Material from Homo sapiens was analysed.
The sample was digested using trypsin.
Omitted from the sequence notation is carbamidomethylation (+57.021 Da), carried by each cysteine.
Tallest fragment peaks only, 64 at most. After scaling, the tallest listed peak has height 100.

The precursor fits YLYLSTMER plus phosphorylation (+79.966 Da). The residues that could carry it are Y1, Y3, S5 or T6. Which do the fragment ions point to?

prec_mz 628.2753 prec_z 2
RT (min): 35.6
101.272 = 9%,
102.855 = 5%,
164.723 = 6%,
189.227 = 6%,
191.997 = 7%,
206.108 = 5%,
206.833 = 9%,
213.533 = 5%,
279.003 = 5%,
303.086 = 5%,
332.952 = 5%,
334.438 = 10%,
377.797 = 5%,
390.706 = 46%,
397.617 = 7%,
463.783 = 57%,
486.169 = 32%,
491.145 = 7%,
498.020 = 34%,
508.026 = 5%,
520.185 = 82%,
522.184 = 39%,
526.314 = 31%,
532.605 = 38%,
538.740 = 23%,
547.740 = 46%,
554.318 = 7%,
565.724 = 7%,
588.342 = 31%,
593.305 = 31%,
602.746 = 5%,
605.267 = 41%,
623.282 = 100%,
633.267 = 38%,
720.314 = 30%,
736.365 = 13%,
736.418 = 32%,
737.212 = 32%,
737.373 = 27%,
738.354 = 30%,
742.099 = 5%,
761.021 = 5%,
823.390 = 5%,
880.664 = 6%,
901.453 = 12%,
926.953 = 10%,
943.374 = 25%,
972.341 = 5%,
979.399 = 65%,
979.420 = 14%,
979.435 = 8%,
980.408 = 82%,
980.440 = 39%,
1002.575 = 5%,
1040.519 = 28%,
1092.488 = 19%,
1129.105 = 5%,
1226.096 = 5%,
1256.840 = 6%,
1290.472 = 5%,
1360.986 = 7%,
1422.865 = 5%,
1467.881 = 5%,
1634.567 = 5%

Putting the modification on Y3 matches y7 at 979.399 and y8 at 1092.488; putting it on Y1 does not. b3 at 520.185, y5 at 623.282 and b4 at 633.267 can be matched with the modification on Y3, but not with it on S5. b3 at 520.185, y5 at 623.282 and b4 at 633.267: consistent with Y3, not with T6. Site assignment: Y3 (YLY[+79.9663]LSTMER).

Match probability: 99%
Fragment matches:
ion	m/z
b3	520.185
y5-H2O	605.267
y5	623.282
b4	633.267
b5	720.314
y6	736.365
y7	979.399
y8	1092.488